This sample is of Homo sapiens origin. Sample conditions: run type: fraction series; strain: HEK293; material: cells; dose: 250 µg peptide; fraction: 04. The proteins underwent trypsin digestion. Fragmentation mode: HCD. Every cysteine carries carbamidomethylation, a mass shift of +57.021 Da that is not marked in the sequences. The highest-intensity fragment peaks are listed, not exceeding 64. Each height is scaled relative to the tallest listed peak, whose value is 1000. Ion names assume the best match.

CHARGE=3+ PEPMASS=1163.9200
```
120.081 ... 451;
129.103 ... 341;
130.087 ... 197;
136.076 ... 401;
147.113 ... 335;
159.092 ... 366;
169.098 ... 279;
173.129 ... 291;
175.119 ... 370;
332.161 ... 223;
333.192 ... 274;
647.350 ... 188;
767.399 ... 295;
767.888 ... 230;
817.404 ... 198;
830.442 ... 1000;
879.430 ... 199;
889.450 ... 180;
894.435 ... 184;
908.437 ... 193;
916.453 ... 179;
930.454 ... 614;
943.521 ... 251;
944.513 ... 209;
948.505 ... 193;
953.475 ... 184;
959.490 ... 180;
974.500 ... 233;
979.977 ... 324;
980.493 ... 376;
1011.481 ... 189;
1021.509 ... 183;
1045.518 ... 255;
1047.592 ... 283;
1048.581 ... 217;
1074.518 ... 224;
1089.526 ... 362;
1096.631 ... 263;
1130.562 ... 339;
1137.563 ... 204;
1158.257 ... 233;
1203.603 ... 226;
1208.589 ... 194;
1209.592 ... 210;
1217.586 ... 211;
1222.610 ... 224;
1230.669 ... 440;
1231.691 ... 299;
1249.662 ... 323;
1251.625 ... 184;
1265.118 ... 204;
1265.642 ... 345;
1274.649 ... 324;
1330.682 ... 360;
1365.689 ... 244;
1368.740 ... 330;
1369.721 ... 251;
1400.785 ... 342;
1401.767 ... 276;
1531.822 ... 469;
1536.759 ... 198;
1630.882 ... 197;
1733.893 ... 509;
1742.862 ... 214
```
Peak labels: {"y1 +K": 147.113, "y2 +W": 333.192, "y7": 830.442, "y8 +L": 943.521, "y11 +SSL": 1230.669, "y13 +GI": 1400.785, "y14 +M": 1531.822, "y15 +V": 1630.882, "b5": 647.350, "b8 +TSL": 948.505, "b9 +V": 1047.592, "b14": 1536.759, "b16²⁺ +WH": 930.454, "b17²⁺ +V": 979.977, "b18²⁺ +M": 1045.518, "b20²⁺ +GI": 1130.562, "b22²⁺ +SS": 1217.586, "b24²⁺ +LL": 1330.682, "y1-H2O": 129.103, "y1-NH3": 130.087, "b7-H2O": 817.404, "b22-H2O²⁺": 1208.589, "b23-H2O²⁺": 1265.118, "precursor-NH3³⁺": 1158.257, "imm Y": 136.076, "imm W": 159.092}
Candidate: [Acetyl]-LLSYQTSLVSDGETWHVMGISSLLPSLEAWK
Estimated probability: 90%
Runners-up: none found
Mods: acetylation on the N-terminus
Molecular formula: C159H245N37O49S
Precursor mass error: -4.5 ppm
Matched intensity: 46%
Protein match: D-3-phosphoglycerate dehydrogenase (PHGDH, O43175)
Residues: 492-522
Species: Homo sapiens
Order taken from the database: L1-Q5, T6-L8, S10-T14, W15-H16, G19-I20, P25-A29